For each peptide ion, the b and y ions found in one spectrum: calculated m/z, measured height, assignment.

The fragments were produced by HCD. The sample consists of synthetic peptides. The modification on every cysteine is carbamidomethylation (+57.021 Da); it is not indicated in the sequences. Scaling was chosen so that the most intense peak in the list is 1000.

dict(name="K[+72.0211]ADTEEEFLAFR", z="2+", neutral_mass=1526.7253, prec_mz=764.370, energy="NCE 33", peaks=[(175.119, 172, "y1"), (272.160, 248, "b2"), (322.187, 130, "y2"), (387.187, 333, "b3"), (393.224, 225, "y3"), (488.235, 62, "b4"), (506.309, 124, "y4"), (617.278, 15, "b5"), (653.377, 213, "y5"), (782.420, 215, "y6"), (875.363, 14, "b7"), (911.462, 379, "y7"), (1040.505, 341, "y8"), (1141.552, 498, "y9"), (1256.579, 1000, "y10"), (1327.616, 465, "y11")])

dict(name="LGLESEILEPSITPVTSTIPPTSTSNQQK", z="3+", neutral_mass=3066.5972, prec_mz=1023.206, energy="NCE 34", peaks=[(147.113, 59, "y1"), (171.113, 44, "b2"), (284.197, 49, "b3"), (544.273, 343, "y10++"), (629.314, 87, "b6"), (742.398, 158, "b7"), (855.482, 71, "b8"), (984.525, 175, "b9"), (990.485, 110, "y9"), (1087.538, 1000, "y10"), (1382.741, 104, "b13"), (1388.702, 83, "y13")])

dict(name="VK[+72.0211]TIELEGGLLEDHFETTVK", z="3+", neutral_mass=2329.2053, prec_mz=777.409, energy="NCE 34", peaks=[(147.113, 85, "y1"), (201.123, 29, "b3++"), (246.181, 13, "y2"), (300.192, 111, "b2"), (347.229, 31, "y3"), (401.239, 54, "b3"), (609.804, 18, "y10++"), (643.366, 1000, "b5"), (723.367, 30, "y13++"), (724.388, 24, "y6"), (787.888, 20, "y14++"), (844.430, 22, "y15++"), (861.446, 30, "y7"), (908.952, 18, "y16++"), (976.473, 39, "y8"), (1016.018, 22, "y18++"), (1105.516, 41, "y9"), (1218.600, 34, "y10"), (1445.727, 24, "y13")])

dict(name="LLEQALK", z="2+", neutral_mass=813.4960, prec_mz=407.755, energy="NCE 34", peaks=[(147.113, 598, "y1"), (227.175, 230, "b2"), (260.197, 423, "y2"), (331.234, 437, "y3"), (459.293, 213, "y4"), (555.314, 89, "b5"), (588.335, 1000, "y5"), (701.419, 749, "y6")])

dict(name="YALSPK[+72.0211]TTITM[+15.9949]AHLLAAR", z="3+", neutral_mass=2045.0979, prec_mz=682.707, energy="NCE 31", peaks=[(175.119, 601, "y1"), (235.108, 664, "b2"), (246.156, 89, "y2"), (317.193, 117, "y3"), (340.714, 9, "y6++"), (348.192, 122, "b3"), (376.232, 16, "y7++"), (430.277, 23, "y4"), (435.224, 81, "b4"), (500.274, 85, "y9++"), (524.290, 17, "b9++"), (532.277, 22, "b5"), (543.361, 105, "y5"), (607.340, 12, "y11++"), (657.864, 43, "y12++"), (680.420, 133, "y6"), (683.850, 1000, "b12++"), (751.457, 79, "y7"), (757.922, 100, "y13++"), (806.448, 212, "y14++"), (849.964, 134, "y15++"), (898.493, 68, "y8"), (999.540, 94, "y9"), (1112.625, 19, "y10"), (1213.672, 12, "y11"), (1295.655, 14, "b11"), (1314.720, 29, "y12"), (1514.836, 8, "y13")])

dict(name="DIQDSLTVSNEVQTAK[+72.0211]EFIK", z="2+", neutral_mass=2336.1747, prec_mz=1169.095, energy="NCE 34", peaks=[(147.113, 512, "y1"), (260.197, 383, "y2"), (357.177, 172, "b3"), (407.265, 651, "y3"), (536.308, 583, "y4"), (736.424, 1000, "y5"), (807.461, 574, "y6"), (908.509, 805, "y7"), (1036.567, 449, "y8")])

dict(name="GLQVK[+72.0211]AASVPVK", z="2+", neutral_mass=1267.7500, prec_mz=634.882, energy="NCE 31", peaks=[(147.113, 538, "y1"), (171.113, 329, "b2"), (246.181, 52, "y2"), (299.171, 623, "b3"), (343.234, 1000, "y3"), (398.240, 127, "b4"), (442.302, 104, "y4"), (485.800, 72, "y9++"), (549.830, 29, "y10++"), (598.356, 37, "b5"), (600.372, 208, "y6"), (669.393, 18, "b6"), (671.409, 456, "y7"), (740.430, 31, "b7"), (827.462, 4, "b8"), (871.525, 399, "y8"), (970.593, 380, "y9"), (1098.652, 45, "y10")])

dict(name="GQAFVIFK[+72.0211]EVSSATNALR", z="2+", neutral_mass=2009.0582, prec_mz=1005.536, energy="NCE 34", peaks=[(175.119, 655, "y1"), (186.087, 307, "b2"), (257.124, 499, "b3"), (288.203, 120, "y2"), (359.240, 69, "y3"), (404.193, 166, "b4"), (473.283, 90, "y4"), (503.261, 157, "b5"), (574.331, 121, "y5"), (616.345, 92, "b6"), (645.368, 143, "y6"), (732.400, 173, "y7"), (819.432, 424, "y8"), (918.500, 424, "y9"), (963.530, 165, "b8"), (1047.543, 551, "y10"), (1247.659, 527, "y11"), (1394.727, 1000, "y12"), (1507.812, 580, "y13"), (1606.880, 169, "y14")])

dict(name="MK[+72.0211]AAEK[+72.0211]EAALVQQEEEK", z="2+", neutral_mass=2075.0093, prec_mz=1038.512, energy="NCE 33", peaks=[(147.113, 137, "y1"), (276.155, 235, "y2"), (332.164, 793, "b2"), (403.201, 1000, "b3"), (534.241, 180, "y4"), (603.281, 178, "b5"), (790.358, 493, "y6"), (889.426, 658, "y7"), (932.439, 218, "b7"), (1002.510, 457, "y8"), (1073.547, 440, "y9"), (1144.584, 500, "y10"), (1273.627, 348, "y11"), (1473.743, 395, "y12"), (1744.860, 268, "y15")])

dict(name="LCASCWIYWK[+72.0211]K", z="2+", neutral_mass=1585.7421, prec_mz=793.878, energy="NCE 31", peaks=[(147.113, 718, "y1"), (347.229, 1000, "y2"), (432.191, 49, "b4"), (498.271, 49, "y6++"), (533.308, 727, "y3"), (621.802, 22, "y8++"), (696.372, 896, "y4"), (809.456, 392, "y5"), (995.535, 320, "y6"), (1313.635, 9, "y9")])

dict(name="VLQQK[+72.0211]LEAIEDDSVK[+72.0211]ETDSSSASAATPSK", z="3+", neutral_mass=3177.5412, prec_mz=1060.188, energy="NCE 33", peaks=[(147.113, 264, "y1"), (213.160, 78, "b2"), (234.145, 266, "y2"), (331.198, 1000, "y3"), (341.218, 178, "b3"), (432.245, 471, "y4"), (491.782, 84, "b8++"), (503.282, 92, "y5"), (574.320, 131, "y6"), (661.352, 227, "y7"), (669.393, 218, "b5"), (732.389, 113, "y8"), (782.477, 204, "b6"), (819.421, 160, "y9"), (906.453, 166, "y10"), (911.520, 138, "b7"), (982.557, 369, "b8"), (993.485, 256, "y11"), (1095.641, 290, "b9"), (1108.512, 368, "y12"), (1209.559, 367, "y13"), (1338.602, 333, "y14"), (1538.718, 273, "y15")])

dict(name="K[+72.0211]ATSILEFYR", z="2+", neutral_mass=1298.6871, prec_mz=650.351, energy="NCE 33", peaks=[(175.119, 170, "y1"), (272.160, 225, "b2"), (338.182, 58, "y2"), (373.208, 164, "b3"), (485.251, 135, "y3"), (614.293, 156, "y4"), (727.377, 325, "y5"), (840.461, 196, "y6"), (927.493, 328, "y7"), (1028.541, 1000, "y8"), (1099.578, 366, "y9")])

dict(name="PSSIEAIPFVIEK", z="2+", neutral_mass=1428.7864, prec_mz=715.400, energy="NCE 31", peaks=[(147.113, 175, "y1"), (185.092, 328, "b2"), (272.124, 363, "b3"), (276.155, 145, "y2"), (366.718, 5, "y6++"), (385.208, 119, "b4"), (389.239, 217, "y3"), (423.260, 3, "y7++"), (488.308, 86, "y4"), (514.251, 120, "b5"), (585.288, 226, "b6"), (635.376, 15, "y5"), (698.372, 130, "b7"), (732.429, 1000, "y6"), (795.425, 7, "b8"), (845.513, 138, "y7"), (916.550, 242, "y8"), (942.493, 50, "b9"), (1041.562, 34, "b10"), (1045.593, 358, "y9"), (1154.646, 1, "b11"), (1158.677, 81, "y10"), (1245.709, 149, "y11"), (1332.741, 137, "y12")])

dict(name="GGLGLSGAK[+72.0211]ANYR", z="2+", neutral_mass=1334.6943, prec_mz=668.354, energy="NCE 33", peaks=[(115.050, 5, "b2"), (175.119, 88, "y1"), (228.134, 63, "b3"), (285.156, 193, "b4"), (338.182, 25, "y2"), (397.711, 14, "y6++"), (398.240, 26, "b5"), (426.222, 7, "y7++"), (452.225, 52, "y3"), (469.738, 33, "y8++"), (485.272, 11, "b6"), (523.262, 164, "y4"), (526.280, 4, "y9++"), (542.293, 5, "b7"), (554.791, 5, "y10++"), (611.333, 202, "y11++"), (613.330, 5, "b8"), (723.378, 154, "y5"), (794.416, 119, "y6"), (851.437, 491, "y7"), (938.469, 1000, "y8"), (1051.553, 126, "y9"), (1108.575, 208, "y10"), (1221.659, 5, "y11")])